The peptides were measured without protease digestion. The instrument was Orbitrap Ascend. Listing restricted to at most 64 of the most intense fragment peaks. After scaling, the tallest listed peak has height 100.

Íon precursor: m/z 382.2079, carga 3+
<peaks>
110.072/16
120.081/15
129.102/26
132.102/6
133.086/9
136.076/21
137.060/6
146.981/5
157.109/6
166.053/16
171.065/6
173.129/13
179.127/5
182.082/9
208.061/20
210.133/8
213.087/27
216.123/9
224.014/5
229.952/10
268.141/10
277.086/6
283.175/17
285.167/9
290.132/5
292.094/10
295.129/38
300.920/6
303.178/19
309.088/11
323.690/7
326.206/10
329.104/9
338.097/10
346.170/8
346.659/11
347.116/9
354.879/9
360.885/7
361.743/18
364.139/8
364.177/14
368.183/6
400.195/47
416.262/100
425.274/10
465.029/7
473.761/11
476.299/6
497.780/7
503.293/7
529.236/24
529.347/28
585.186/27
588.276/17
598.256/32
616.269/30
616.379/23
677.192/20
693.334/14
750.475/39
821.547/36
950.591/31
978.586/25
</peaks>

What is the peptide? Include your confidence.
RQDESIQRI
Assignment confidence: 0.99

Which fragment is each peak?
132.102 = y1, 268.141 = b2-17, 285.167 = b2, 400.195 = b3, 416.262 = y3, 529.236 = b4, 529.347 = y4, 588.276 = a5, 598.256 = b5-18, 616.269 = b5, 616.379 = y5

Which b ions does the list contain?
b2, b3, b4 and b5.